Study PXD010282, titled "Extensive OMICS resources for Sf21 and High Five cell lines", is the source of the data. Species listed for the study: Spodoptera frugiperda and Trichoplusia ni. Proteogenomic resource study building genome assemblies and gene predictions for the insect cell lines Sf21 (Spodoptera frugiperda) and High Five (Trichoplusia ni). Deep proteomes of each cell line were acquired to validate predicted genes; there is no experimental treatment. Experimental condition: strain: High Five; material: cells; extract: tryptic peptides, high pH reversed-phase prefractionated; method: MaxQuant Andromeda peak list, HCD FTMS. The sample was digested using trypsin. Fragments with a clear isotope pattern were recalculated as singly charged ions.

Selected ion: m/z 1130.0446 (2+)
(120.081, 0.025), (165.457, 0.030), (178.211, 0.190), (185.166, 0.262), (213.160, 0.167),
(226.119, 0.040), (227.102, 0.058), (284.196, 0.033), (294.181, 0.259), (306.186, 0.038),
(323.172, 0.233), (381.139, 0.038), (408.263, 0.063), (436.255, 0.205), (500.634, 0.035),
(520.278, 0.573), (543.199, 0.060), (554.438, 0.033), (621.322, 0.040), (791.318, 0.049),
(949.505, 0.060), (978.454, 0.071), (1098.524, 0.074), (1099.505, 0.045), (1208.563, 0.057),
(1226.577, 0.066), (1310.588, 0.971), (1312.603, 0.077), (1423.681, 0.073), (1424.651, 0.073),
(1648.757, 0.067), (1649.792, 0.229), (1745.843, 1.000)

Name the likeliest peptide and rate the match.
1. VIADDPPQLPDTNDFTPEFK (confidence 0.99)

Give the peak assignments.
imm F: 120.081
a2: 185.166
b2: 213.160
internal PQ: 226.119
internal PE: 227.102
b3: 284.196
y2: 294.181
internal PPQ: 323.172
internal PPQL: 436.255
y4: 520.278
y5: 621.322
b9: 949.505
y9: 1098.524
y11: 1310.588
y12: 1423.681
y14: 1648.757
y15: 1745.843

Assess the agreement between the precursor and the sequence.
That is an error of +0.2 ppm, since the calculated m/z is 1130.0444.

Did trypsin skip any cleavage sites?
None.